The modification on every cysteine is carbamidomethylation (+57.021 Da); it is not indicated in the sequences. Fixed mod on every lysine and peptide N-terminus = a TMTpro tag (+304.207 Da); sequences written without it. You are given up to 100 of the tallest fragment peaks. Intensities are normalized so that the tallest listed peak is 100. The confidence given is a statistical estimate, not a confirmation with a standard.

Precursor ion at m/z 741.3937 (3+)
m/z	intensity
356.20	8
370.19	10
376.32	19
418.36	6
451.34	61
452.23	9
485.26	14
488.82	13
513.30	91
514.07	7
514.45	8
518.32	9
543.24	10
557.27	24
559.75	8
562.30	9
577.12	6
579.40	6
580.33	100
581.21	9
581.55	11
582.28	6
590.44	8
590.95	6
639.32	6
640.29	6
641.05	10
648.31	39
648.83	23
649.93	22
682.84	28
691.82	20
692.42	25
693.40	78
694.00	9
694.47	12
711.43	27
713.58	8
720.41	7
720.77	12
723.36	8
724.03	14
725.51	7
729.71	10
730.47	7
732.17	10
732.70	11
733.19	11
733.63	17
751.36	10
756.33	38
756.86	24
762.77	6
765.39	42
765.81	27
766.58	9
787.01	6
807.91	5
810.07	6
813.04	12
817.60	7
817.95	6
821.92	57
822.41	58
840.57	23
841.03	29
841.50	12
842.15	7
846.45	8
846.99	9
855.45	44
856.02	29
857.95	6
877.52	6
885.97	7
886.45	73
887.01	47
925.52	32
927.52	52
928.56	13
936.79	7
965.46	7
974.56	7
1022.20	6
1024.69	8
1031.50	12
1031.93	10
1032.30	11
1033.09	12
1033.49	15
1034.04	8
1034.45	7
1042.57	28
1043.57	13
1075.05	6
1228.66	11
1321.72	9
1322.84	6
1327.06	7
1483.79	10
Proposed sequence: AHPEPGTWDSFLEK - 0.99
Modified residues: only the fixed ones | Chemical formula: C90[13C]14H154N20[15N]4O29 | Theoretical neutral mass: 2221.1665 Da | Bonds covered: 11 of 13 | Precursor neutral mass: 2221.159 Da
Ion assignments: 580.33 y2, 513.30 b2, 693.40 y3, 886.45 b13^2, 451.34 y1, 821.92 b12^2, 927.52 y5, 855.45 y12^2, 765.39 b11^2, 648.31 b9^2, 756.33 b11-H2O^2, 1042.57 y6, 682.84 b10-H2O^2, 711.43 a4, 840.57 y4, 691.82 b10^2, 376.32 b1, 485.26 a2, 928.56 y5 M+1, 1043.57 y6 M+1, 488.82 b7-H2O^2, 813.04 b12-H2O^2, 1228.66 y7, 370.19 b4^2, 1483.79 y10, 562.30 y2-H2O, 452.23 y1 M+1, 581.21 y2 M+1, 694.00 y9^2, 846.45 y12-H2O^2, 590.95 b8^2, 639.32 b9-H2O^2, 877.52 b13-H2O^2

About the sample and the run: Species of origin: Homo sapiens. Conditions of this sample: material: cultured cells; mixed conditions: mesothelioma patient-derived cell lines 7T, 8T, 13T and healthy primary control cells. Proteins were cut into peptides with trypsin. The spectra come from Orbitrap Fusion Lumos, and fragmentation was by CID. Fragment tolerance: 0.5 m/z.